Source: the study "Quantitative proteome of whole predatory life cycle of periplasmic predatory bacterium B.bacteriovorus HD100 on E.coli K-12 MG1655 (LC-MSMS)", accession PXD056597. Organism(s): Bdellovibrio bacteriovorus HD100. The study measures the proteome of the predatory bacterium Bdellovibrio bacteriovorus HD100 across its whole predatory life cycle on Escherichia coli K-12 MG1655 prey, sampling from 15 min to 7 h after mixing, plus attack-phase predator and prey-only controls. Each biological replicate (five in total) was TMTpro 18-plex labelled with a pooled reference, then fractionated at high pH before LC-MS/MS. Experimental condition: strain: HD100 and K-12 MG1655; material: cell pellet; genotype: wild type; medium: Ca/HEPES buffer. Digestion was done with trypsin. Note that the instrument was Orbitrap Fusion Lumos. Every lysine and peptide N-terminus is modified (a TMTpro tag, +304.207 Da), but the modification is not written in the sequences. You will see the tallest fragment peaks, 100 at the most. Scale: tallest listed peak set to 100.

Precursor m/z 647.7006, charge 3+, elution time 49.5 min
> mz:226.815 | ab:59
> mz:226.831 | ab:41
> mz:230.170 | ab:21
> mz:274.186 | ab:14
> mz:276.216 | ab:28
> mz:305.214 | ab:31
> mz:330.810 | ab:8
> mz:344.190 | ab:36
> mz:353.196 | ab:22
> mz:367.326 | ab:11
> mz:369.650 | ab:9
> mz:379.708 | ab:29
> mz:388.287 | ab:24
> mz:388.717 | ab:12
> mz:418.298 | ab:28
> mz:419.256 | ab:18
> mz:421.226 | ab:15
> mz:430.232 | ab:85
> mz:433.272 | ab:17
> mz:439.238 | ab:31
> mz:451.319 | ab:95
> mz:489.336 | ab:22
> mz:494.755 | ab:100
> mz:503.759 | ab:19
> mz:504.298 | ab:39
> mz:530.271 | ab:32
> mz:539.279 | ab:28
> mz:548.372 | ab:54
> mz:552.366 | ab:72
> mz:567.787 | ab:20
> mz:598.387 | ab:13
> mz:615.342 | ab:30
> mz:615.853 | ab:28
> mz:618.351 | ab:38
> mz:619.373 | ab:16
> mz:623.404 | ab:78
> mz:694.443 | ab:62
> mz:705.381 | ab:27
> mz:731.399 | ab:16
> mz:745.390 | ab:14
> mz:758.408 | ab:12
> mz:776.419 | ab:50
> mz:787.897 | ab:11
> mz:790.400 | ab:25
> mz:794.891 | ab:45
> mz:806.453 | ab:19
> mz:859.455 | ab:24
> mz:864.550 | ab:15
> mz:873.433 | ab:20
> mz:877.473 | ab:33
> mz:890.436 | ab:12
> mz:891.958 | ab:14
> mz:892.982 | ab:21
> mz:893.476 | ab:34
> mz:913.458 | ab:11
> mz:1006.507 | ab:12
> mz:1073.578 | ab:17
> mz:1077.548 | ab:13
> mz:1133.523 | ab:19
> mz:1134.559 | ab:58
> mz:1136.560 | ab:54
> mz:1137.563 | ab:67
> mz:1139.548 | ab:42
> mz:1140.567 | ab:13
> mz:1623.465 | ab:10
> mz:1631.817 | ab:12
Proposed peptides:
  QANSATEAGLAATK (prob. 0.99)
Mass error: -1.3 ppm
Intensity explained: 32%
Bonds covered: 12 of 13
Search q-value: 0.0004
Source protein: Uncharacterized protein (Bd2697, Q6MJS2)
Residues whose order the peaks leave open: A2-N3
Ion assignments: {"intact tag": 305.214, "b1": 433.272, "y1": 451.319, "y2": 552.366, "b3": 618.351, "y3": 623.404, "y4": 694.443, "b4": 705.381, "b5-H2O": 758.408, "b5": 776.419, "b6-H2O": 859.455, "y6": 864.550, "b6": 877.473, "b7": 1006.507, "b8": 1077.548, "b9": 1134.559}